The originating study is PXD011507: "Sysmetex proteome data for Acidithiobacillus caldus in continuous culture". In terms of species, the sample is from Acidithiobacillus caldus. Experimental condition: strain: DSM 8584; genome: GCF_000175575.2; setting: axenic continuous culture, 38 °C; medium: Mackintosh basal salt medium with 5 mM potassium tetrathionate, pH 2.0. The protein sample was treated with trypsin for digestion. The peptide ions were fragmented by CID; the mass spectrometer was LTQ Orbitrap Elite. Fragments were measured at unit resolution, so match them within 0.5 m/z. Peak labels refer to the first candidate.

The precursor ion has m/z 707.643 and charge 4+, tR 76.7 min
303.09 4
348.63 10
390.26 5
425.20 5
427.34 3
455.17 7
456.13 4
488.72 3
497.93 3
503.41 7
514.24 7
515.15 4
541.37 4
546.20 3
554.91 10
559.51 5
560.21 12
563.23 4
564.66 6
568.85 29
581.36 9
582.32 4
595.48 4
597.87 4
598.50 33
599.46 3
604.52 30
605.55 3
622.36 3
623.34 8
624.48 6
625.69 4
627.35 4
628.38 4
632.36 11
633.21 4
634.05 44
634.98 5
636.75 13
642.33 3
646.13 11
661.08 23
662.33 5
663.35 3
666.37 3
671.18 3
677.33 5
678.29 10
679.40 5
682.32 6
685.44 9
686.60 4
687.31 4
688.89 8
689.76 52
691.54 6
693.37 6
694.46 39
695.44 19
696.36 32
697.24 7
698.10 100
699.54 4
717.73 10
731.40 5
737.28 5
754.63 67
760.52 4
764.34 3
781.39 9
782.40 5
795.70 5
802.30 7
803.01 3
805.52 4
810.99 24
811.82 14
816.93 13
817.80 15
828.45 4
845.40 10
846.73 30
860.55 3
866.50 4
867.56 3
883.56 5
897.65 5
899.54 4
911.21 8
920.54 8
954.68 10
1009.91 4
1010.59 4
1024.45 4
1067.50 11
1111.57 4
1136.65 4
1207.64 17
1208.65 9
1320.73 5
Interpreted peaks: y6 696.36; y6++ 348.63; y8 +GI 866.50; y10++ +NQ 554.91; y11++ +S 598.50; y12++ +A 634.05; y13++ +Q 698.10; y14++ +L 754.63; y15++ +I 810.99; y16++ +A 846.73; y17++ +E 911.21; y18++ +S 954.68; y18+++ 636.75; y20++ +PE 1067.50; b4 425.20; b6 +GV 581.36; b7 +I 694.46; b9 +PE 920.54; b11 +SE 1136.65; b11++ 568.85; b12 +A 1207.64; b12++ 604.52; b13 +I 1320.73; b13++ 661.08; b14++ +L 717.73; b15++ +Q 781.39; b16++ +A 816.93; y6-H2O 678.29; b7 isotope 695.44; y6 isotope 697.24; b12 isotope 1208.65
Ranking: {"TPLLGVIPESEAILQASNQGIPAIHMK": "almost certain"}
Modifications: none; Monoisotopic mass: 2826.5314 Da; Backbone bonds with an ion: 14 of 26; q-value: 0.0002; Source protein: Septum site-determining protein MinD (BAE27_15065, A0A1E7YJ21); Stretches of unproven order: T1-L4, G5-V6, P8-E9, N18-Q19, G20-I21, P22-K27